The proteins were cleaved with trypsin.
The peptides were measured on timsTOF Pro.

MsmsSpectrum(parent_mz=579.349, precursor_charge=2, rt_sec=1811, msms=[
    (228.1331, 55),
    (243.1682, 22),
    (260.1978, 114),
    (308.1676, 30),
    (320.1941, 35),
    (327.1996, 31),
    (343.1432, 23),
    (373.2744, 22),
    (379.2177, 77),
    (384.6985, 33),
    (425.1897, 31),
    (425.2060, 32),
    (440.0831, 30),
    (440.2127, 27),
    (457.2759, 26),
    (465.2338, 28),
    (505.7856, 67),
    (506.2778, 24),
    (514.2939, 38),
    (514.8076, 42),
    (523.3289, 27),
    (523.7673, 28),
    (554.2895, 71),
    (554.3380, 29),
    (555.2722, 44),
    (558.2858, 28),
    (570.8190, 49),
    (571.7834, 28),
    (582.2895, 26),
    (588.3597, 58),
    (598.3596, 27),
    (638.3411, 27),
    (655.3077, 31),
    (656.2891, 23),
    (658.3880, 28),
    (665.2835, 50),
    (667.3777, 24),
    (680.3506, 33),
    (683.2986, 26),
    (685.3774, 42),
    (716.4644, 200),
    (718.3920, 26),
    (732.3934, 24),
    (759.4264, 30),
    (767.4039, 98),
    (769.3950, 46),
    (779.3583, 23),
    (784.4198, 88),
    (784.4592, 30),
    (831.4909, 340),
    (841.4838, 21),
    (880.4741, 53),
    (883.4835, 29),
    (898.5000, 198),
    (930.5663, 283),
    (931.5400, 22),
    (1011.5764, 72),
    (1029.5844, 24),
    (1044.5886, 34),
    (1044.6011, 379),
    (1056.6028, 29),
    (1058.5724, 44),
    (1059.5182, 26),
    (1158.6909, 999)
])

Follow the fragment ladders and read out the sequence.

Precursor m/z 579.349 at 2+ works out to 1156.683 Da neutral mass.

y ladder, starting at 19.018 for water plus a proton, read from the C-terminus:
y2 260.1978: +241.1800 = tentatively K + L/I, order unknown
y3 373.2744: +113.0766 = L/I
y ion 716.4644: +343.1900 = a stretch that the mass alone does not identify
y ion 831.4909: +115.0265 = D
y ion 930.5663: +99.0754 = V
y ion 1044.6011: +114.0348 = N
Step from the final y ion to the whole peptide (MH+): 113.09 = L/I

b ladder, starting at 1.007 for a proton, read from the N-terminus:
b2 228.1331: +227.1258 = tentatively A + R, or L/I + N, or Q + V, order unknown
b3 327.1996: +99.0665 = V
b ion 898.5000: +571.3004 = a stretch that the mass alone does not identify
b ion 1011.5764: +113.0764 = L/I
From: last b ion; to: whole peptide (MH+ - H2O); difference: 128.10 = K

From these steps alone: LNVD[gap 343.1900]LLK. Read L as L or I.

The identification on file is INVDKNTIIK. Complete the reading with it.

343.1900: KNT, 343.186 by calculation
The peptide's calculated mass is 1156.682 Da.

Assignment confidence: 99%
Matched peaks: b2 at 228.1331, y2-NH3 at 243.1682, y2 at 260.1978, b3 at 327.1996, y3 at 373.2744, b7-NH3^2 at 384.6985, b4-NH3 at 425.2060, y8-NH3^2 at 457.2759, y9-NH3^2 at 514.2939, y6 at 716.4644, b7-H2O at 767.4039, y7 at 831.4909, b8-H2O at 880.4741, b8 at 898.5000, y8 at 930.5663, b9 at 1011.5764, y9 at 1044.6011